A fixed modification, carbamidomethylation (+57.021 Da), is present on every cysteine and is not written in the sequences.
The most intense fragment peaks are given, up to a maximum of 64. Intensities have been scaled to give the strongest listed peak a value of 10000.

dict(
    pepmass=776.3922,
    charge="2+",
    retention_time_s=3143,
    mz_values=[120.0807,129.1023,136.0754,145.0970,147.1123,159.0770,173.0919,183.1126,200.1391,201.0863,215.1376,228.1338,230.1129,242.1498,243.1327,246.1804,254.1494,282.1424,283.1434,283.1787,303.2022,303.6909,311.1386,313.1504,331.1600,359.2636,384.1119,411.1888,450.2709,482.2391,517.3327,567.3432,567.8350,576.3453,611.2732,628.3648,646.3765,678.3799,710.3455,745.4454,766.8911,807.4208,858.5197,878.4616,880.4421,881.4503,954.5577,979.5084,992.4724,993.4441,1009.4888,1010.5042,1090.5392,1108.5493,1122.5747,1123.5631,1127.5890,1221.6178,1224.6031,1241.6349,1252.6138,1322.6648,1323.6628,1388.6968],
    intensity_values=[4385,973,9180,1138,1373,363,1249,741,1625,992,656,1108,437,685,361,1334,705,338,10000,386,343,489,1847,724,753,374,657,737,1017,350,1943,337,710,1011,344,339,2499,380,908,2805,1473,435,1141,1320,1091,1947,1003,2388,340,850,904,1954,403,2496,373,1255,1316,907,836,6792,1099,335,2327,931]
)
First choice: TAGTLETAEVEFGVK
Est. probability: 0.90
Runners-up: none
Molecular formula: C68H110N16O25
Calculated mass: 1550.7828 Da
Precursor mass error: -8.3 ppm
Cleavages seen: 12 of 14
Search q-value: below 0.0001
Order not fixed by the main ion series: T1-A2, V10-E11
Matched peaks:
120.0807  immonium F
1108.5493  y10
979.5084  y9
147.1123  y1
246.1804  y2
878.4616  y8
173.0919  b2
145.0970  a2
450.2709  y4
129.1023  y1-H2O
331.1600  b4
313.1504  b4-H2O
230.1129  b3
807.4208  y7
1090.5392  y10-H2O
678.3799  y6
303.2022  y3
Probable co-eluting peptide: QVAELEGIVESGYR, charge 2, m/z 775.40; its peaks: b2 228.1338, y5 611.2732, y6 710.3455, y9 1009.4888, y10 1122.5747

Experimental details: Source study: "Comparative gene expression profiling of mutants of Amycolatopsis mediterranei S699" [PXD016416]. Sampled organism(s): Amycolatopsis mediterranei S699. The sample: material: cells. The digest was prepared with trypsin. Mass spectrometer: Q Exactive.